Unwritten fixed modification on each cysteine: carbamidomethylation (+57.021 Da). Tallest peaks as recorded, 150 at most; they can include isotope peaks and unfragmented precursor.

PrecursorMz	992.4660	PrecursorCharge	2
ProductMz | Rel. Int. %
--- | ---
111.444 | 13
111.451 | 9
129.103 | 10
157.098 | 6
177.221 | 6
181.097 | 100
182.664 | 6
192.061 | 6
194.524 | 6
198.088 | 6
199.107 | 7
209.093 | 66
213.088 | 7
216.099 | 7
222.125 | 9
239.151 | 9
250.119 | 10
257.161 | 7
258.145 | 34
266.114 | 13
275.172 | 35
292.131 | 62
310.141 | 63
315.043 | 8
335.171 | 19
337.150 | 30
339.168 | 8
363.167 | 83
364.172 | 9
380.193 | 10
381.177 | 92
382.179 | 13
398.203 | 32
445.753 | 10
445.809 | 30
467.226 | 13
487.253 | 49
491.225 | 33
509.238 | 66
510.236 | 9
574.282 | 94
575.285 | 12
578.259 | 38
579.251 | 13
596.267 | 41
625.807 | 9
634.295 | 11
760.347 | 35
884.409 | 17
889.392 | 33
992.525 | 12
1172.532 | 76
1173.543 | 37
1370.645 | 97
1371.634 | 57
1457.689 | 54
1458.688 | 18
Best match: (ac)-SPTAQSPTPSVEADSPDQK [fairly confident, 90%]
PTMs: acetylation on the N-terminus; Formula: C82H130N22O35; Precursor error: +5.3 ppm; Source protein: GRAM domain-containing protein 2B (GRAMD2B, Q96HH9); Protein's organism: Homo sapiens; Precursor neutral mass: 1982.917 Da; Residues the ladder does not order: S1-Q5, P7-T8, P9-V11, A13-D14, P16-D17, Q18-K19
Fragment matches:
  129.10 y1-H2O
  198.09 int QS-H2O
  199.11 a2
  209.09 b2-H2O
  213.09 int PD
  216.10 int QS
  257.16 y2-H2O
  258.15 y2-NH3
  275.17 y2
  310.14 b3-H2O
  381.18 b4-H2O
  382.18 b4-H2O 13C
  398.20 int PTAQ
  487.25 y4
  509.24 b5-H2O
  510.24 b5-H2O 13C
  574.28 y5
  575.29 y5 13C
  578.26 y11-NH3^2
  596.27 b6-H2O
  760.35 y7
  889.39 y8
  1172.53 y11
  1173.54 y11 13C
  1370.65 y13
  1457.69 y14
  1458.69 y14 13C

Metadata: Sample organism: Homo sapiens. For digestion, trypsin was used. Fragmentation type: HCD.